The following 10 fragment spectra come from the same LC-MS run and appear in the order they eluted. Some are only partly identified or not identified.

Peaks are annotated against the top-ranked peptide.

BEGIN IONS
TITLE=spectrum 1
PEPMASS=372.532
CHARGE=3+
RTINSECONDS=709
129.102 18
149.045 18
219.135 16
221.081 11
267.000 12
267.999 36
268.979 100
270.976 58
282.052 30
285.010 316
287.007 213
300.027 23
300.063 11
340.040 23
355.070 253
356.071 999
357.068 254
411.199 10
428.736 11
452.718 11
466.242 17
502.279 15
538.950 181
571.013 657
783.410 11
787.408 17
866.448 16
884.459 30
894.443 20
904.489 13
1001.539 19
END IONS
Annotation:
ion	m/z
y2 +TV	219.135
y8	904.489
y9 +P	1001.539
Best candidate: NPSKNREATV
Posterior probability: 90%
PTMs: none | Elemental formula: C45H78N16O17

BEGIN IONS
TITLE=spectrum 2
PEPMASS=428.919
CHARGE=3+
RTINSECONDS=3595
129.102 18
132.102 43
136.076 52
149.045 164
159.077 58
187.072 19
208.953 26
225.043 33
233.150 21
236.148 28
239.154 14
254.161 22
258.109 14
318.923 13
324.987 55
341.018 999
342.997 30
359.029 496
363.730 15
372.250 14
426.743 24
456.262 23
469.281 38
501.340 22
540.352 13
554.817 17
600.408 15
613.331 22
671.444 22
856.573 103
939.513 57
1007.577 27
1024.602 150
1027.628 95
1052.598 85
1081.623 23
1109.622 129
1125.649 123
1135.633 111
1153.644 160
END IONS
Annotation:
ion	m/z
y1 +L	132.102
y2 +T	233.150
b2 +RP	254.161
b7++	426.743
b8 +S	939.513
b9 +I	1052.598
b10 +T	1153.644
b2-H2O	236.148
b10-H2O	1135.633
a9	1024.602
a10	1125.649
Best candidate: RPNQSLRSITL
Posterior probability: 99%
PTMs: none | Elemental formula: C54H97N19O17

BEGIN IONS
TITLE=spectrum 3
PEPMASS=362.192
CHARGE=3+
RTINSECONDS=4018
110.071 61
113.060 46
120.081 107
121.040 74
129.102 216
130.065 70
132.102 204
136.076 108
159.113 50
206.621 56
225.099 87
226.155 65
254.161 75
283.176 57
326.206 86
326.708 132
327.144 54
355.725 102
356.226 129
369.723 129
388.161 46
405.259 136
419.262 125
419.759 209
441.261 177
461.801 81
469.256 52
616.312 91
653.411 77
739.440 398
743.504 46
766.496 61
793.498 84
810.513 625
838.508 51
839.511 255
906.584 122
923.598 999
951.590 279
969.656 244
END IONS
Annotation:
ion	m/z
y1 +L	132.102
y5	616.312
b3 +GPK	283.176
b4 +W	469.256
a4	441.261
immonium H	110.071
immonium Y	136.076
Best candidate: GPKWPSHYL
Posterior probability: 90%
PTMs: none | Elemental formula: C53H73N13O12

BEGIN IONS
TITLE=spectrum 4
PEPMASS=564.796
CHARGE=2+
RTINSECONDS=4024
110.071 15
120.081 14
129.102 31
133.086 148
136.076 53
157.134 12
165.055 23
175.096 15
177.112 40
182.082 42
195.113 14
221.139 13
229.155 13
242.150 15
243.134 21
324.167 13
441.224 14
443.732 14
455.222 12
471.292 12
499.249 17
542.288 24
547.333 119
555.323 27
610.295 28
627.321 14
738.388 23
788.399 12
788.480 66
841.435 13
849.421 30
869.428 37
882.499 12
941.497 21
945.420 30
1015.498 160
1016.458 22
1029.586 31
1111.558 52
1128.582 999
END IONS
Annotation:
ion	m/z
y6	788.480
b5	610.295
b6 +K	738.388
b7 +M	869.428
b8++ +Q	499.249
y2-H2O	242.150
y2-NH3	243.134
a7	841.435
precursor	1128.582
Best candidate: [Gln->pyro-Glu]-QNDLRKMQL
Posterior probability: 90%
PTMs: cyclisation to pyroglutamate on the N-terminus | Elemental formula: C47H81N15O15S

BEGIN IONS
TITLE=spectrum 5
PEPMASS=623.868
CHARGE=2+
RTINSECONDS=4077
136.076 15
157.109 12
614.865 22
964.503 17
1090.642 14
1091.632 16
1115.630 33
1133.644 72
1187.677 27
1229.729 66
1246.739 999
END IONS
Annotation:
ion	m/z
y10	1090.642
b10	1115.630
precursor-H2O++	614.865
immonium Y	136.076
Best candidate: RPYLSAVRATL
Posterior probability: 60%

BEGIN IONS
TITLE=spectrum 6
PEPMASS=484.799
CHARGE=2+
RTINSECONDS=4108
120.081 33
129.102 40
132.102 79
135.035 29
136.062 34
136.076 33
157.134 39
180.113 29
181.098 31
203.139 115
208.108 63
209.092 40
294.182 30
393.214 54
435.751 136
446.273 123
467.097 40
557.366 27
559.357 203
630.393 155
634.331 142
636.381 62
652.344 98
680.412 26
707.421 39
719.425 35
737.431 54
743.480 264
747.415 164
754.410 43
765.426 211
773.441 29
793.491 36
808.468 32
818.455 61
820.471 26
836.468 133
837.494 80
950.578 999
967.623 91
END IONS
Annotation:
ion	m/z
y1 +L	132.102
y4 +RTG	446.273
y5 +L	559.357
y6 +A	630.393
y7 +L	743.480
b8	837.494
b2-H2O	208.108
b2-NH3	209.092
b4-NH3	393.214
b8-NH3	820.471
Best candidate: QPLALRTGL
Posterior probability: 99%
PTMs: none | Elemental formula: C43H77N13O12

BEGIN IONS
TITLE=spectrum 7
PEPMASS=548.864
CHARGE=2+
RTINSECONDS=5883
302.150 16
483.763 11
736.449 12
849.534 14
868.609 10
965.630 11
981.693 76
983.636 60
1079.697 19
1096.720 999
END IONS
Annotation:
ion	m/z
y7	868.609
y8 +I	981.693
b8	965.630
b6-NH3	736.449
b7-NH3	849.534
precursor	1096.720
Best candidate: DILRRVLVL
Posterior probability: 55%
Other contenders: DLLRRVLVL (35%)

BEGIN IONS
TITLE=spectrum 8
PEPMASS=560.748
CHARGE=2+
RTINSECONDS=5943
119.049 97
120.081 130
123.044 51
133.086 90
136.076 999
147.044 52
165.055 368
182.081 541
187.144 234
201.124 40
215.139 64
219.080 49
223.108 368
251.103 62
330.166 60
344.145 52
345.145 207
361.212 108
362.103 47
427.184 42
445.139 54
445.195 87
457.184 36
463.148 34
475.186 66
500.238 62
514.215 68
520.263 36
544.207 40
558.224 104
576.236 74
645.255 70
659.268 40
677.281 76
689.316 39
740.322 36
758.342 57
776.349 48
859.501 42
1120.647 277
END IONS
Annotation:
ion	m/z
y1 +Y	182.081
y2 +Y	345.145
b2 +TL	215.139
b3 +D	330.166
b4 +D	445.195
b5 +M	576.236
b6 +I	689.316
b7 +S	776.349
b4-H2O	427.184
b5-H2O	558.224
b7-H2O	758.342
a2	187.144
internal-IS	201.124
internal-SY-CO	223.108
internal-SY	251.103
internal-LDD	344.145
internal-DDM	362.103
internal-LDDM	475.186
immonium Y	136.076
Best candidate: TLDDMISYY
Posterior probability: 99%
PTMs: none | Elemental formula: C50H73N9O18S

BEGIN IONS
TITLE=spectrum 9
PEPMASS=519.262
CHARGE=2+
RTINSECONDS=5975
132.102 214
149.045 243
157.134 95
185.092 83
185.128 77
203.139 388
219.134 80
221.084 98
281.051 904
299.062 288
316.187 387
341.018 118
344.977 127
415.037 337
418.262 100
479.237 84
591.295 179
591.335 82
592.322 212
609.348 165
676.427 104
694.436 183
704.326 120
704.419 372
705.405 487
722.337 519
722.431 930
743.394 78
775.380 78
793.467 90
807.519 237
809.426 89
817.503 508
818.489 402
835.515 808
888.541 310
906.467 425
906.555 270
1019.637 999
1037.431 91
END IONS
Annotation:
ion	m/z
y1 +L	132.102
y2 +S	219.134
y3 +P	316.187
y7	809.426
b5	591.295
b6 +M	722.337
b6-H2O	704.326
Best candidate: MPKFSMPSL
Posterior probability: 99%
PTMs: none | Elemental formula: C47H76N10O12S2

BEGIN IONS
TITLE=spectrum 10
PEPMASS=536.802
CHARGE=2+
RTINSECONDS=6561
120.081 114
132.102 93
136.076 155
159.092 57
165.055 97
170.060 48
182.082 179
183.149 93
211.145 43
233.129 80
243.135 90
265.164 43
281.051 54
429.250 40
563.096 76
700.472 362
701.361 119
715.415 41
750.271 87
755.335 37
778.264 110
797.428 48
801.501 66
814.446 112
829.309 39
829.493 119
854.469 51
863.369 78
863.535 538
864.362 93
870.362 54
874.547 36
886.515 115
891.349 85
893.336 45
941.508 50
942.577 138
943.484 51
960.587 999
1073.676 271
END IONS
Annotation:
ion	m/z
y1 +L	132.102
y8	886.515
b7	854.469
b8 +S	941.508
immonium F	120.081
immonium W	159.092
Best candidate: WPRPIFGSL
Posterior probability: 90%
PTMs: none | Elemental formula: C53H77N13O11
Likely co-fragmented peptide: LPYSIRVLL (2+, m/z 537.34): b2 211.145, y6 700.472, b7 829.493, y7 863.535, b8 942.577, y8 960.587

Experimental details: The sample was taken from Homo sapiens. No enzymatic digestion preceded the measurement of these peptides. Source instrument: Orbitrap Ascend.